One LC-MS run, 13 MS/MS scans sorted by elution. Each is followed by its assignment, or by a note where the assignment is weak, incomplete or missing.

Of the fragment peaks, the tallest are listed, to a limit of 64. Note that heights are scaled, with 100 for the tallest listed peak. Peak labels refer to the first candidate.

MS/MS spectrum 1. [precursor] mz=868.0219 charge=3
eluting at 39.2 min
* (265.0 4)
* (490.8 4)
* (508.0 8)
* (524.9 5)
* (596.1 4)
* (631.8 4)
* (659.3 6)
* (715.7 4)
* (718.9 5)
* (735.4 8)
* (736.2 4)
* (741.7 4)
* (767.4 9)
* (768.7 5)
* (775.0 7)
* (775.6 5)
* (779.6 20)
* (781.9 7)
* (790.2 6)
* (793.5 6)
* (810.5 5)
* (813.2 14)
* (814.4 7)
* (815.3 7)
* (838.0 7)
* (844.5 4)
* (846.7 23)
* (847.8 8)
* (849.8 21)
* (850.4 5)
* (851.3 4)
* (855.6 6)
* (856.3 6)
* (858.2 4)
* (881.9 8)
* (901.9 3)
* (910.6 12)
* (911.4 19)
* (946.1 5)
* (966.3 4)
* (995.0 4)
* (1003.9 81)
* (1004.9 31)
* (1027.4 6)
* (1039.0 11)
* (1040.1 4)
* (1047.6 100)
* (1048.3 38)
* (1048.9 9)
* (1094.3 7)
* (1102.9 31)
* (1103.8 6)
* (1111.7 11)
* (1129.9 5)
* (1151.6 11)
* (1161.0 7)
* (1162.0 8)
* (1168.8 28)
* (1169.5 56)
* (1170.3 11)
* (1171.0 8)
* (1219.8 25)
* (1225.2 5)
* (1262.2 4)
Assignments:
1027.4	y8
846.7	y13²⁺
911.4	y14²⁺ +E
1003.9	y16²⁺ +GE
1047.6	y17²⁺ +S
1111.7	y18²⁺ +Q
1169.5	y19²⁺ +D
1219.8	y20²⁺ +T
1039.0	y17-H2O²⁺
1102.9	y18-H2O²⁺
779.6	b13-H2O²⁺
Best hit: YTDQSGEEEEDYESEEQ(deam)LQHR, tentative; or YTDQSGEEEEDYESEEQLQ(deam)HR, doubtful; or YTDQSGEEEEDYESEEQLQHR as its M+1 isotope, doubtful; or YTDQ(deam)SGEEEEDYESEEQLQHR, doubtful

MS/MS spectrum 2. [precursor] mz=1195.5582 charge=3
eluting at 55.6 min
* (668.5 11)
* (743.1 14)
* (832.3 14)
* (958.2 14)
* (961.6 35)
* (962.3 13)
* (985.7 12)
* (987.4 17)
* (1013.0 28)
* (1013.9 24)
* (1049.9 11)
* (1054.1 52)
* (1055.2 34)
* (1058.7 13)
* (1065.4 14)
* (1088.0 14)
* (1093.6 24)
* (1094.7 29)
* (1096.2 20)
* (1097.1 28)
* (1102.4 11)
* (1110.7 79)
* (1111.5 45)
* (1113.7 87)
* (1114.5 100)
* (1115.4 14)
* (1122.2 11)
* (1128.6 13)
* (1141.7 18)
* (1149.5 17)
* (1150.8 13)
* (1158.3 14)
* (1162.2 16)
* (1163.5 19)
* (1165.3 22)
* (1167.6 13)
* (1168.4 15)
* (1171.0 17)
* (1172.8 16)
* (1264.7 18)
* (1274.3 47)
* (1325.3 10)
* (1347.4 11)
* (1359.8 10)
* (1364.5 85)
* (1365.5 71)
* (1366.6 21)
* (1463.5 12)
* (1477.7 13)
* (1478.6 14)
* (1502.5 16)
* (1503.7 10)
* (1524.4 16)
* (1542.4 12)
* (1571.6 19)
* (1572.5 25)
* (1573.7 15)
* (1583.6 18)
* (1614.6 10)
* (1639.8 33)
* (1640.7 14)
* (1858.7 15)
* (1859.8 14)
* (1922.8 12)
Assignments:
1364.5	y12
1614.6	y14 +HI
961.6	y17²⁺ +PPL
1274.3	y22²⁺
1149.5	b9
1054.1	b17²⁺
985.7	b16²⁺ or y25³⁺
1477.7	y13 or y25²⁺
1365.5	y12+i
Best hit: RESEKENYLSEHC(cam)PPLHIPGSMSEVQELC(cam)K as its M+1 isotope, tentative; or RESEKEN(deam)YLSEHC(cam)PPLHIPGSMSEVQELC(cam)K, doubtful
The 1 Da shift has two readings: isotope or deamidation.

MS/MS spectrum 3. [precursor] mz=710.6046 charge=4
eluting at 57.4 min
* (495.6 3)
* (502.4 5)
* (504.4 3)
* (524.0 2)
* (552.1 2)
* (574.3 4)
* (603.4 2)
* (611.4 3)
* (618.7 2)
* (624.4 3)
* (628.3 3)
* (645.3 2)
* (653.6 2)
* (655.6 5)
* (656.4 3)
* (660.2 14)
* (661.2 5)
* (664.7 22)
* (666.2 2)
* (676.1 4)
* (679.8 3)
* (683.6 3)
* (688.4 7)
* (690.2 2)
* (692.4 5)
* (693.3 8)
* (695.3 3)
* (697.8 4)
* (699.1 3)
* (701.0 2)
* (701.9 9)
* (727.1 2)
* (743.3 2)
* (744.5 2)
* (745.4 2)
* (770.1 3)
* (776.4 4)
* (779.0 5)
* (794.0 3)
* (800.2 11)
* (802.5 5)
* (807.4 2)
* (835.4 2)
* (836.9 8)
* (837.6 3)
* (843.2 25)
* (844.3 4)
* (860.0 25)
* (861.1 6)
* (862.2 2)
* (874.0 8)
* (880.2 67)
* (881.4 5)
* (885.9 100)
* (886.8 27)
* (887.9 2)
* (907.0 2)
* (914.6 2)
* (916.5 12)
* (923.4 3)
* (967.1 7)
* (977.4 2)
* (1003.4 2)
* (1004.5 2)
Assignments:
860.0	y15²⁺
916.5	y16²⁺ +L
800.2	y21³⁺
843.2	y22³⁺ +E
885.9	y23³⁺ +Q
Best hit: ALQEAHQ(deam)QTLDDLQAEEDKVNTLTK, doubtful; or ALQ(deam)EAHQQTLDDLQAEEDKVNTLTK, doubtful; or ALQEAHQQ(deam)TLDDLQAEEDKVNTLTK, doubtful; or ALQEAHQQTLDDLQAEEDKVNTLTK as its M+1 isotope, doubtful

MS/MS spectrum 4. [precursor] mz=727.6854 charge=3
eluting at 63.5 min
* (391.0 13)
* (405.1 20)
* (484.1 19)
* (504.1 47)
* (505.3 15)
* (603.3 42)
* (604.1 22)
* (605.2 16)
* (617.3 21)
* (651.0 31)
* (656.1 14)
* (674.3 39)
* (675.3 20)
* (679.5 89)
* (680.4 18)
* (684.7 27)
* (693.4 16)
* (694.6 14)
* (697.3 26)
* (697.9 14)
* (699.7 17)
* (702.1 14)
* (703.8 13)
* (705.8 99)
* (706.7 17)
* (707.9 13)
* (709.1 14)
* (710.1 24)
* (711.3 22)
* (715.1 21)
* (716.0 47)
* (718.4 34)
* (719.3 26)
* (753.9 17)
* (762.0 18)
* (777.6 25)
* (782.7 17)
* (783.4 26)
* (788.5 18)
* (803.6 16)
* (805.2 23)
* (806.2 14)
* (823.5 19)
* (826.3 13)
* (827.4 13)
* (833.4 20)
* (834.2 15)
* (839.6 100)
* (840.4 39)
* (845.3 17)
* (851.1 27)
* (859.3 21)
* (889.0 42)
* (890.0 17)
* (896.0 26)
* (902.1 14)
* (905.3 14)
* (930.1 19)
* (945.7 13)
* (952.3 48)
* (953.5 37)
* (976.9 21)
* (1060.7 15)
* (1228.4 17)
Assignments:
405.1	y3 +EEK
617.3	y5 +IV
859.3	y7 +EL
674.3	y11²⁺
896.0	y16²⁺
945.7	y17²⁺ +V
391.0	b3 +YQV
782.7	b14²⁺
889.0	b16²⁺ +IV
504.1	y4 or b4
839.6	b15²⁺ or y15²⁺
Best hit: YQVITN(deam)GGQC(cam)EAELIVEEK, tentative; or YQVITNGGQ(deam)C(cam)EAELIVEEK, doubtful; or YQ(deam)VITNGGQC(cam)EAELIVEEK, doubtful
These differ only in where the modification sits.

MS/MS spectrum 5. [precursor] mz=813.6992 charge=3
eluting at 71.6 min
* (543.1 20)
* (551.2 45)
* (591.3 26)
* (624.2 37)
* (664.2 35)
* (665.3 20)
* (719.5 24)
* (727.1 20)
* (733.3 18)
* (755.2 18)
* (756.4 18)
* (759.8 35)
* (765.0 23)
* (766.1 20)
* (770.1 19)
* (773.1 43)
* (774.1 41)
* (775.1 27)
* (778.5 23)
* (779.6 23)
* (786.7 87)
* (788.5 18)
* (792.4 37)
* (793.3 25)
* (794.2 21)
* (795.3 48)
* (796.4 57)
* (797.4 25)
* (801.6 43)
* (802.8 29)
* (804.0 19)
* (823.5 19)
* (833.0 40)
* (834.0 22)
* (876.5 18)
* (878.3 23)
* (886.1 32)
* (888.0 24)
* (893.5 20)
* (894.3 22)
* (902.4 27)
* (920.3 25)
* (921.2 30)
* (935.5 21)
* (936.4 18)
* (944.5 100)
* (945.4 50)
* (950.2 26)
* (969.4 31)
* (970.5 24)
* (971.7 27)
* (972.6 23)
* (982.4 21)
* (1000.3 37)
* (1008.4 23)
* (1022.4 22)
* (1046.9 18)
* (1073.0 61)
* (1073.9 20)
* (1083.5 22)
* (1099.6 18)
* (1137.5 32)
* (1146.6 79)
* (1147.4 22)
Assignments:
551.2	y4
664.2	y5 +I
894.3	y7 +TQ(deam)
1022.4	y8 +Q
1137.5	y9 +D
759.8	y12²⁺ +SM(ox)F
920.3	b10
823.5	b16²⁺
888.0	b17²⁺ +Q(deam)
944.5	b18²⁺ +I
1008.4	b19²⁺ +Q
1073.0	b20²⁺ +E
1146.6	b21²⁺ +F
755.2	b9-H2O
902.4	b10-H2O
773.1	b15²⁺ or b9
665.3	y5+i
Best hit: AGAEGSSNVFSM(ox)FDQTQ(deam)IQEFK as its M+1 isotope, leaning; or AGAEGSSN(deam)VFSM(ox)FDQTQIQEFK as its M+1 isotope, doubtful

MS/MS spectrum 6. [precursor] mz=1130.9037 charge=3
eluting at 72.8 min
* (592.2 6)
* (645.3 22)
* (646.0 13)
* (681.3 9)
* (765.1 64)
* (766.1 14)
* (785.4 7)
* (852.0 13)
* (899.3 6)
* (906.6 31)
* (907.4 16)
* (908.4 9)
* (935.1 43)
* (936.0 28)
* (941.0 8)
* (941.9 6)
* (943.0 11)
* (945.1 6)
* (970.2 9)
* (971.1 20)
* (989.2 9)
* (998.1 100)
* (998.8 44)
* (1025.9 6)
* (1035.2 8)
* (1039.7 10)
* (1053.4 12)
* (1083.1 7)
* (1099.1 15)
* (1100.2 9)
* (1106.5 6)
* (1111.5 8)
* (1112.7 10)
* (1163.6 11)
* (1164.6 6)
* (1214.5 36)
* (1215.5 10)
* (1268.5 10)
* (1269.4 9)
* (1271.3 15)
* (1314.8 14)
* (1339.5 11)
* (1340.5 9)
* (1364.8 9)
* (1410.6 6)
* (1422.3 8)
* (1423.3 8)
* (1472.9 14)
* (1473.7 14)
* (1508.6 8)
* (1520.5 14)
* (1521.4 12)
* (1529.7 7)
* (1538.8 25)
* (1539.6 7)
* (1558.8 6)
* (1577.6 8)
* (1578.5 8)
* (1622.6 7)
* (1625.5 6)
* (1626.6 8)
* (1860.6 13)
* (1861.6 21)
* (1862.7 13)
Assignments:
899.3	y8
646.0	y11²⁺ +PFF
906.6	y17²⁺
935.1	y18²⁺ +G
971.1	y19²⁺ +A
1035.2	y20²⁺ +Q
1214.5	y23²⁺ +TEE
1271.3	y24²⁺ +I
1314.8	y25²⁺ +S
1473.7	y28²⁺ +TDT
1538.8	y29²⁺ +M
1520.5	b14
1577.6	b15 +G
1860.6	b18 +PGE
1099.1	b22²⁺
1410.6	b27²⁺
1508.6	b29²⁺ +PV
1622.6	b31²⁺ +VQ(deam)
1163.6	b23-H2O²⁺
681.3	y6-H2O or y12²⁺
1521.4	b14+i
1578.5	b15+i
Best hit: DVVMTDTSITEEQAGPGEPAAPFFISKPVVQ(deam)K as its M+1 isotope, tentative; or DVVMTDTSITEEQ(deam)AGPGEPAAPFFISKPVVQK as its M+1 isotope, tentative

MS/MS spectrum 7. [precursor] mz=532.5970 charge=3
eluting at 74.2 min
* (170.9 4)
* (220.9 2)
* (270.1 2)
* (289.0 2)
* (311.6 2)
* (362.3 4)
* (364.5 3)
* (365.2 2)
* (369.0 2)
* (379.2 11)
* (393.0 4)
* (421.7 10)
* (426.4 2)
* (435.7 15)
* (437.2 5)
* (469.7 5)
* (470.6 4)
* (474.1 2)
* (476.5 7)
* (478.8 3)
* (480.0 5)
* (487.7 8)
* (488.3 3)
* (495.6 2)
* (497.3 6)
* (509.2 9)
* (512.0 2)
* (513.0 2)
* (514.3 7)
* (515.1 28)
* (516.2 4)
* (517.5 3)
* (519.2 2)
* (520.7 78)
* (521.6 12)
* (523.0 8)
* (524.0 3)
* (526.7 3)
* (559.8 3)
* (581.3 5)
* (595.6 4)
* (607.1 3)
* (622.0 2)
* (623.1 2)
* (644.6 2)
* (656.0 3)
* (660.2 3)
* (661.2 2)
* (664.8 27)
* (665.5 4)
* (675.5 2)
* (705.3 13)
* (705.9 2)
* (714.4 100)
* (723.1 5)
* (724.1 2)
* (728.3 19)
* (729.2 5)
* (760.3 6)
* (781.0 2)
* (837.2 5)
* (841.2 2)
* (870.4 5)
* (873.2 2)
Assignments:
393.0	y3 +CDR
723.1	y6 +TTQ
362.3	y6²⁺
760.3	b6
705.3	y6-H2O
724.1	y6+i
Best hit: QFLEELLTTQCDR, tentative

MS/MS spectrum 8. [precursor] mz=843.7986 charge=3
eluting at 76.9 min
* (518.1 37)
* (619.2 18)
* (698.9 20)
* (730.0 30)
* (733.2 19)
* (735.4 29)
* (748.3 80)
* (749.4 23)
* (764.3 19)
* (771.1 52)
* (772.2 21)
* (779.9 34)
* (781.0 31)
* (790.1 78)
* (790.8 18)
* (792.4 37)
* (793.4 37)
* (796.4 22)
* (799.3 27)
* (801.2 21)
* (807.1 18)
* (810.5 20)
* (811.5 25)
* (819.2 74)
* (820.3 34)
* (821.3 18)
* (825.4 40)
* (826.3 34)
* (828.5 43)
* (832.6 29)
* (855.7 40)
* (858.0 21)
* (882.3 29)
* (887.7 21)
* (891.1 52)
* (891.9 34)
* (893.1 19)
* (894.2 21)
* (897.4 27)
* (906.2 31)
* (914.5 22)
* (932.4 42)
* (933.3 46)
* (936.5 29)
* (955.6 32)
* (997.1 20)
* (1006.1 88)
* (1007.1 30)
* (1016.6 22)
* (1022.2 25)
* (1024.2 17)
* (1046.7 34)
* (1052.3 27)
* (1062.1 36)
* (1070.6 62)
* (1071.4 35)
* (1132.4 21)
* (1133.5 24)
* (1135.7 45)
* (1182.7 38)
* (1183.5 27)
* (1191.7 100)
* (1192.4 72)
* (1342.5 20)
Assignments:
518.1	y4
619.2	y5 +T
748.3	y6 +E
819.2	y7 +A
932.4	y8 +L
1132.4	y10 +SI
730.0	y13²⁺ +VQV
779.9	y14²⁺ +V
799.3	b15²⁺
855.7	b16²⁺ +L
891.1	b17²⁺ +A
955.6	b18²⁺ +E
1006.1	b19²⁺ +T
1191.7	b22²⁺ +EEI
801.2	y7-H2O
914.5	y8-H2O
997.1	b19-H2O²⁺
698.9	b13²⁺ or y19³⁺
1070.6	b20²⁺ or b10
749.4	y6+i
820.3	y7+i
Best hit: FSTVPKPDVVVQVSILAETEEIK as its M+1 isotope, fairly confident

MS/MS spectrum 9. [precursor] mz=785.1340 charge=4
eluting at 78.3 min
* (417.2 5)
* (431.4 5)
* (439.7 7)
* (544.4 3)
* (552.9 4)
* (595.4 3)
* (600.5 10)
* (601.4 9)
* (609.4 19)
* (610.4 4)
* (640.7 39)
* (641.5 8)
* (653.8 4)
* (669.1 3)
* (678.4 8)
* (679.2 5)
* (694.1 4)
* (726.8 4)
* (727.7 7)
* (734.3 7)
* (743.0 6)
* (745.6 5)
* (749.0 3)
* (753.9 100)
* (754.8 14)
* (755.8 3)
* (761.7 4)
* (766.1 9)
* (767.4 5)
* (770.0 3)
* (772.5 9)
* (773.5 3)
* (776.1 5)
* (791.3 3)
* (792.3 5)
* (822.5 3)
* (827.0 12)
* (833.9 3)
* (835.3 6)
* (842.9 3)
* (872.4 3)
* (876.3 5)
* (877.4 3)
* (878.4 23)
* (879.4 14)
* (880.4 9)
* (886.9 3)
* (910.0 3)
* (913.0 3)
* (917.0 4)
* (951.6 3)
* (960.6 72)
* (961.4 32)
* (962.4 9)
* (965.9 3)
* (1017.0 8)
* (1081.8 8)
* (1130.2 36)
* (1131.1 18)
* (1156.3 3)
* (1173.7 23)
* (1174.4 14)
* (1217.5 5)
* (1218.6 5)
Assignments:
1218.6	y11
827.0	y15²⁺
960.6	y18²⁺ +PAV
640.7	y18³⁺
1017.0	y19²⁺ +L
1130.2	y21²⁺ +PE
753.9	y21³⁺
417.2	b3 +FRL
678.4	b5 +NF
878.4	b7 +LS
1217.5	b10 +PEL
609.4	b10²⁺
1173.7	y22²⁺ or b21-H2O²⁺
879.4	b7+i
Best hit: FRLNFLSPELPAVAEFSTNETMGHSADR as its M+1 isotope, fairly confident

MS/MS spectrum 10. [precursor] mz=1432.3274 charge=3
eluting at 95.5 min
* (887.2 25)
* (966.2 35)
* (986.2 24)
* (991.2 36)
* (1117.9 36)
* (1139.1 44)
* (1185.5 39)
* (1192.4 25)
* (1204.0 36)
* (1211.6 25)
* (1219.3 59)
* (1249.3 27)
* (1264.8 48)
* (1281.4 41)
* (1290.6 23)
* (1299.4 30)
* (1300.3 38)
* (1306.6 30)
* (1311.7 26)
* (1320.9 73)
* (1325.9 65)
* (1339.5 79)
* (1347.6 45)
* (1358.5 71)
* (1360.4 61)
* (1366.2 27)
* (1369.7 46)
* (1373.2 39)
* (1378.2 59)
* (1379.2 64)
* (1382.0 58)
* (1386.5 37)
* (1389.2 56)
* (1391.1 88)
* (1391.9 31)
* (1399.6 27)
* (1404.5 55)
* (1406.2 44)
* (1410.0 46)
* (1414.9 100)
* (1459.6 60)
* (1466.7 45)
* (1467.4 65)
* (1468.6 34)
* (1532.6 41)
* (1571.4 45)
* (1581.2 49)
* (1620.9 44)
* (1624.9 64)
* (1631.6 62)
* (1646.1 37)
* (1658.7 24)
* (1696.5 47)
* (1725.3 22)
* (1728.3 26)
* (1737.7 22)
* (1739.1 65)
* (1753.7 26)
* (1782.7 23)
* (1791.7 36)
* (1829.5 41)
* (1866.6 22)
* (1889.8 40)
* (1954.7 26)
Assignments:
887.2	y8
1185.5	y11 +QAV
1369.7	y13 +LA
1466.7	y14 +P
1624.9	y16 +GT
986.2	y19²⁺ +AFQ
1410.0	y26²⁺
1739.1	y32²⁺
1954.7	b36²⁺
1459.6	y27²⁺ or b13-H2O
1889.8	b35²⁺ or y35²⁺
Best hit: EMQEN(deam)DASMQNVVFDYLHATAFQGTPLAQAVEGPSENVR, doubtful; or EMQENDASMQN(deam)VVFDYLHATAFQGTPLAQAVEGPSENVR, doubtful; or EMQ(deam)ENDASMQNVVFDYLHATAFQGTPLAQAVEGPSENVR, doubtful; or EMQENDASMQ(deam)NVVFDYLHATAFQGTPLAQAVEGPSENVR, doubtful
These differ only in where the modification sits.

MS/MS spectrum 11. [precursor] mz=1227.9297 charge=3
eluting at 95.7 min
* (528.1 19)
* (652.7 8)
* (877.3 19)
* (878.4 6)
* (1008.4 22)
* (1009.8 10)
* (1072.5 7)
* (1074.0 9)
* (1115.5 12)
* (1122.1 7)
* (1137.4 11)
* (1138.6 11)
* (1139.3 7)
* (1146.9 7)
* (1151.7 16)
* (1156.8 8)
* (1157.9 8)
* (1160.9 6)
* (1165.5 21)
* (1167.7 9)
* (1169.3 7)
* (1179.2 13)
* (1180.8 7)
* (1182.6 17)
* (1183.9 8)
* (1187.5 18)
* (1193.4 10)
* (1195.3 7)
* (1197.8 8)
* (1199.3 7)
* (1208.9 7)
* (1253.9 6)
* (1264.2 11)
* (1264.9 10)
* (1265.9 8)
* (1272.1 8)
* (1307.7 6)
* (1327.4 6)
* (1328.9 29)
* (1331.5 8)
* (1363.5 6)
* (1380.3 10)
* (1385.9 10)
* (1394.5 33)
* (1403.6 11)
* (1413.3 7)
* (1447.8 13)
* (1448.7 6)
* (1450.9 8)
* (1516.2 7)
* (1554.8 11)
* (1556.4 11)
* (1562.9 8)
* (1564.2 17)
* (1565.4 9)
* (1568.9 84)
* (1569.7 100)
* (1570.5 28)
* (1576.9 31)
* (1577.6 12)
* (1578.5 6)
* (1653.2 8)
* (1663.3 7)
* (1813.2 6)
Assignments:
877.3	y8
1008.4	y9 +M
1137.4	y10 +E
1307.7	y12 +GL
1151.7	y20²⁺
1576.9	y27²⁺
528.1	b5
1072.5	b18²⁺
1187.5	b20²⁺ +QT
1272.1	b22²⁺ +GL
1327.4	b23-H2O²⁺
878.4	y8+i
Best hit: AEEVVPPAM(ox)YQFSQYVC(cam)QQTGLEMPQLPTPPK as its M+2 isotope, tentative; or AEEVVP(ox)PAMYQFSQYVC(cam)QQTGLEMPQLPTPPK as its M+2 isotope, doubtful; or AEEVVPP(ox)AMYQFSQYVC(cam)QQTGLEMPQLPTPPK as its M+2 isotope, doubtful
These differ only in where the modification sits.

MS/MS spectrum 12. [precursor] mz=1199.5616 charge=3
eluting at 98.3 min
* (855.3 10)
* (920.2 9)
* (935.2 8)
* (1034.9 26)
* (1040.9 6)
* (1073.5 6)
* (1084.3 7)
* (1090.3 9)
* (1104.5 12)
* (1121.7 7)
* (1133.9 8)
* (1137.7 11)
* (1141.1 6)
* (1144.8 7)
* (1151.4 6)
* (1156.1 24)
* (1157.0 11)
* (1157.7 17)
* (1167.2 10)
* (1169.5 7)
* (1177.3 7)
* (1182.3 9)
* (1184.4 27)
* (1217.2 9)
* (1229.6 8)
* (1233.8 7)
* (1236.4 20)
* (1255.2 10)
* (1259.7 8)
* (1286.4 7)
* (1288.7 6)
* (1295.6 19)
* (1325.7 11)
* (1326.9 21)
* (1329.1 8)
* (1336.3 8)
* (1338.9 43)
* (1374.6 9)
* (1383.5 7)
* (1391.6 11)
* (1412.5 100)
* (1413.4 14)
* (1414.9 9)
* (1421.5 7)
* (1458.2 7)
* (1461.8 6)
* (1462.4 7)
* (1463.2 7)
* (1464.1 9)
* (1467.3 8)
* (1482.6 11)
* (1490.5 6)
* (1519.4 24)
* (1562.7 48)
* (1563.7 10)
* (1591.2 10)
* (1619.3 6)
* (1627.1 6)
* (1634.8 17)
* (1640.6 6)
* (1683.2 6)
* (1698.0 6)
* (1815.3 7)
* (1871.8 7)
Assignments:
920.2	y15²⁺
1034.9	y17²⁺ +TQ
1156.1	y19²⁺ +DQ
1229.6	y20²⁺ +F
1295.6	y21²⁺ +M
1338.9	y22²⁺ +S
1412.5	y23²⁺ +F
1461.8	y24²⁺ +V
1519.4	y25²⁺ +N(deam)
1562.7	y26²⁺ +S
1634.8	y28²⁺ +GS
1871.8	b18
1591.2	b29²⁺
1383.5	b14-H2O
Best hit: AGAEGSSN(deam)VFSMFDQTQIQ(deam)EFKEAFTVIDQNR, doubtful; or AGAEGSSN(deam)VFSMFDQTQIQEFKEAFTVIDQN(deam)R, doubtful; or AGAEGSSN(deam)VFSMFDQTQIQEFKEAFTVIDQ(deam)NR, doubtful; or AGAEGSSN(deam)VFSMFDQTQ(deam)IQEFKEAFTVIDQNR, doubtful
These differ only in where the modification sits.

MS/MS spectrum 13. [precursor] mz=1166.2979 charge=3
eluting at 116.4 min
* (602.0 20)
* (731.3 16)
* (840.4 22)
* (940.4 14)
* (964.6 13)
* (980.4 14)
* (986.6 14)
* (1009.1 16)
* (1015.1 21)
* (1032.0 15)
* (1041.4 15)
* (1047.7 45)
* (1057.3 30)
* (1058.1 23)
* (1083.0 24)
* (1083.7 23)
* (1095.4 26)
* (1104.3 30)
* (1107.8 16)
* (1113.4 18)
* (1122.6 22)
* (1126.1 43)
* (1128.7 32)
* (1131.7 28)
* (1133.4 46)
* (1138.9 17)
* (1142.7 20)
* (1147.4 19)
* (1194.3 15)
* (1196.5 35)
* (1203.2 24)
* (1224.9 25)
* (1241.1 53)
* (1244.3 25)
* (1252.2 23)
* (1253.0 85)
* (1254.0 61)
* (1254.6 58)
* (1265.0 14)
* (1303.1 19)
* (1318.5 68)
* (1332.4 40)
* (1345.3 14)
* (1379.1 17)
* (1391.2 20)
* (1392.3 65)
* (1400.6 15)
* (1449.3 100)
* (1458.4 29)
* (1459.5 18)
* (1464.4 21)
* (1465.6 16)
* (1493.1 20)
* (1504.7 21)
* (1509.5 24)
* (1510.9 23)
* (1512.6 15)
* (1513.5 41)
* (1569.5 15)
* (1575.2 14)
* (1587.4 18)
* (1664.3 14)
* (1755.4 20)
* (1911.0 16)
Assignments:
1047.7	y21²⁺
1083.0	y22²⁺ +A
1318.5	y27²⁺
1392.3	y28²⁺ +F
1449.3	y29²⁺ +N(deam)
1513.5	y30²⁺ +Q
1664.3	y33²⁺ +GML
Best hit: VAGMLQN(deam)FEGNAVAAIAGGLVDAEALVALKDLLNK, tentative; or VAGMLQNFEGNAVAAIAGGLVDAEALVALKDLLN(deam)K, doubtful; or VAGMLQNFEGN(deam)AVAAIAGGLVDAEALVALKDLLNK, doubtful; or VAGMLQ(deam)NFEGNAVAAIAGGLVDAEALVALKDLLNK, doubtful
These differ only in where the modification sits.

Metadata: Enzyme: trypsin. Which fragmentation method? CID. Fragment tolerance: 0.5 m/z.